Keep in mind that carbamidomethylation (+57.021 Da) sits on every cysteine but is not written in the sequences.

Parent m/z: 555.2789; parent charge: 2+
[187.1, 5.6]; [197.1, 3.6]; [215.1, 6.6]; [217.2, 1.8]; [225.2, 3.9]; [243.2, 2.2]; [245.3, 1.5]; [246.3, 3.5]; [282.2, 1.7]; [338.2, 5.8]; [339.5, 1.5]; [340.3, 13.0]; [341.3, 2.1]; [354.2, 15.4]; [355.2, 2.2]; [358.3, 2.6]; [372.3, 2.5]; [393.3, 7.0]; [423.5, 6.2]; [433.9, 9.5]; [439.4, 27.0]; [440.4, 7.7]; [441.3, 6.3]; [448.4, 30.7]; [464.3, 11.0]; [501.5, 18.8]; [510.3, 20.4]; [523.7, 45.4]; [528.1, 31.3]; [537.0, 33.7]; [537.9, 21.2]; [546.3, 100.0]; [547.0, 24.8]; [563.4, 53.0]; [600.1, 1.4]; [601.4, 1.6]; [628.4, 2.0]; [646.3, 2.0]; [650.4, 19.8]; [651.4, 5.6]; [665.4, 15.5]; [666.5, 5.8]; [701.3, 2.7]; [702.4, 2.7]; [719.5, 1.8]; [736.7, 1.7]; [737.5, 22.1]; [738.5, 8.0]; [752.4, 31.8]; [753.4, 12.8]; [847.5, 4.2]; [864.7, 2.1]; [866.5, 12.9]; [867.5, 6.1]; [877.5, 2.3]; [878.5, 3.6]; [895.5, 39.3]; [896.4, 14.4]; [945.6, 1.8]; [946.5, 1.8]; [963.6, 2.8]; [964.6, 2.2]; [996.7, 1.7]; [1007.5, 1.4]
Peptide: LTE[Methyl]SNSAM[Oxidation]VK
Match confidence: fairly high
Modified residues: methylation on E3 and oxidation on M8
Calculated mass: 1108.5434 Da
Error: -0.2 ppm
Backbone bonds with an ion: 7 of 9
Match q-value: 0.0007
Organism: Homo sapiens
Observed mass: 1108.543 Da
Identified fragments: [(187.1, "a2"), (197.1, "b2-H2O"), (215.1, "b2"), (246.3, "y2"), (340.3, "b3-H2O"), (358.3, "b3"), (393.3, "y3"), (439.4, "y8-H2O(2+)"), (448.4, "y8(2+)"), (464.3, "y4"), (546.3, "p-H2O(2+)"), (646.3, "b6"), (665.4, "y6"), (666.5, "y6+i"), (752.4, "y7"), (753.4, "y7+i"), (847.5, "b8-NH3"), (877.5, "y8-H2O"), (878.5, "y8-NH3"), (895.5, "y8"), (896.4, "y8+i"), (963.6, "b9"), (964.6, "b9+i")]

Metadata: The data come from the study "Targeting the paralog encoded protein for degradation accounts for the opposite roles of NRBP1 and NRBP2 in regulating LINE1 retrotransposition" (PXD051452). Species of origin: Homo sapiens. The sample: strain: MCF-7; material: cells; extract: immunoprecipitate, in-gel trypsin digest. Protease: trypsin. Fragment masses are of low resolution, good to about 0.5 m/z.